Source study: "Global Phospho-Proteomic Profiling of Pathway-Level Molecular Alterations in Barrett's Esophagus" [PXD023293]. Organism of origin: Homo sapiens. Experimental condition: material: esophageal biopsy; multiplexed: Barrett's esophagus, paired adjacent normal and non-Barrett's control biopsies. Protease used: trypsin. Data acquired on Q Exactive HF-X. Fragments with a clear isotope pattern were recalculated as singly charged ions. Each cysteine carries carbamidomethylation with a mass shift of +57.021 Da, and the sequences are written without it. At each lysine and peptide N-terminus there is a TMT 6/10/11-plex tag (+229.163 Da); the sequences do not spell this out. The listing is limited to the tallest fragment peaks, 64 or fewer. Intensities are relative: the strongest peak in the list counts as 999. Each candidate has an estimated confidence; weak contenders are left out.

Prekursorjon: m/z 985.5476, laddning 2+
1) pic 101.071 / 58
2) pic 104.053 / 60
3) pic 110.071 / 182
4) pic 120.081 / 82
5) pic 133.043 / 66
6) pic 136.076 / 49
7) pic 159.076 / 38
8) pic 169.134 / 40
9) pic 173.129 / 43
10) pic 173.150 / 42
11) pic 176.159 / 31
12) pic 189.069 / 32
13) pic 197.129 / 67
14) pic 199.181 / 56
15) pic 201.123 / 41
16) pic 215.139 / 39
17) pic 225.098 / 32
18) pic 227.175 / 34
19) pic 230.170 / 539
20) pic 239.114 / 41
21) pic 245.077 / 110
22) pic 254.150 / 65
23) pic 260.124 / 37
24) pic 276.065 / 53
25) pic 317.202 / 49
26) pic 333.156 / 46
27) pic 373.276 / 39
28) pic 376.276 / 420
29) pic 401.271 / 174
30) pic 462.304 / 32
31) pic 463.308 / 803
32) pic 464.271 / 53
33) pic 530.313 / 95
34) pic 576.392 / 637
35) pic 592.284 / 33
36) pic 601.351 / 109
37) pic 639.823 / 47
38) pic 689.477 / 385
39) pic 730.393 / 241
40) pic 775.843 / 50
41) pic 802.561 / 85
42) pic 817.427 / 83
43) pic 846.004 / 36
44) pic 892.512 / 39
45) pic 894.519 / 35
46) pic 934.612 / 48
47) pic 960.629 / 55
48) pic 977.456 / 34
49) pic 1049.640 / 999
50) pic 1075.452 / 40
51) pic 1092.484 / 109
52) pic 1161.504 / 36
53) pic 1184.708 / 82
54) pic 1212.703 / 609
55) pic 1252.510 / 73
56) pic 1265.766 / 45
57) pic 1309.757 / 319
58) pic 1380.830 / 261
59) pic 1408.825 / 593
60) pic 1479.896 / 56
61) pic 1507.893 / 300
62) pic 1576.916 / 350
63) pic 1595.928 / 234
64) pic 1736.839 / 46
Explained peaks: b1 (317.202), b2 (464.271), b4 (934.612), b5 (1049.640), b6 (1212.703), b7 (1309.757), b8 (1408.825), b9 (1507.893), y2-H2O (245.077), b10-H2O (1576.916), a6 (1184.708), a8 (1380.830), a9 (1479.896), F immonium (120.081), Y immonium (136.076), intact tag (230.170)
Match: SFIKDYPVVSIED (prob. 0.99)
Theoretical neutral mass: 1969.0814 Da | Error: -0.4 ppm | Explained intensity: 47% | Cleavages seen: 8 of 12 | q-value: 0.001 | Taxon: Homo sapiens | Observed mass: 1969.081 Da | Order not shown by the fragments: I3-K4, S10-D13